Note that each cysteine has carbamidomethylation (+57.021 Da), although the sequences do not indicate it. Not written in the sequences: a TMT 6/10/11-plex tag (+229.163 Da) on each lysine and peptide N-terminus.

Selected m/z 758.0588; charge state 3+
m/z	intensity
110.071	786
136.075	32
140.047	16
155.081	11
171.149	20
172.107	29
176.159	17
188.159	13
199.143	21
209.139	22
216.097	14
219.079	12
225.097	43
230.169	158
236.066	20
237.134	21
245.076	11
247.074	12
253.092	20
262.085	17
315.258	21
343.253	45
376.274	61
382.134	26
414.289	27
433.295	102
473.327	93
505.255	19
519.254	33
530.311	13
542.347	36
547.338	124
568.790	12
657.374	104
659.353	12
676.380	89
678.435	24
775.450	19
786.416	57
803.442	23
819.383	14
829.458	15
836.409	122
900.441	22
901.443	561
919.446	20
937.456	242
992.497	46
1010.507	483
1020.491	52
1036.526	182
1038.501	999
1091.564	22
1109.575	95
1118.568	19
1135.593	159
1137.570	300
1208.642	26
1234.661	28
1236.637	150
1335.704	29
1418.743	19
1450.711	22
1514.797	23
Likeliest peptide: IAQDEDHVVVTCENGK
Certainty: high, 99%
Modifications: only the fixed ones | Theoretical neutral mass: 2271.1571 Da | Share of listed intensity explained: 91% | Source protein: Amine oxidase (NEMVEDRAFT_v1g229539, A7S6X6) | Location: 247-262 | Protein's organism: Nematostella vectensis | Neutral mass: 2271.155 Da | Stretches of unproven order: none
Interpreted peaks: y1 +K at 376.274, y2 +G at 433.295, y3 +N at 547.338, y4 +E at 676.380, y5 +C at 836.409, y6 +T at 937.456, y7 +V at 1036.526, y8 +V at 1135.593, y9 +V at 1234.661, b1 +I at 343.253, b2 +A at 414.289, b3 +Q at 542.347, b4 +D at 657.374, b5 +E at 786.416, b6 +D at 901.443, b7 +H at 1038.501, b8 +V at 1137.570, b9 +V at 1236.637, b10 +V at 1335.704, y3-NH3 at 530.311, y4-NH3 at 659.353, y5-NH3 at 819.383, y6-H2O at 919.446, y8-NH3 at 1118.568, b7-H2O at 1020.491, b11-H2O at 1418.743, a1 at 315.258, a7 at 1010.507, a8 at 1109.575, a9 at 1208.642, internal-VV-CO at 171.149, internal-VV at 199.143, internal-HV-CO at 209.139, internal-DH-CO at 225.097, internal-HV at 237.134, internal-DE at 245.076, internal-DH at 253.092, internal-TC at 262.085, internal-EDH at 382.134, imm(H) at 110.071, whole tag at 230.169

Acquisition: The sample was sourced from Nematostella vectensis. The protease used was trypsin. Instrument: Q Exactive.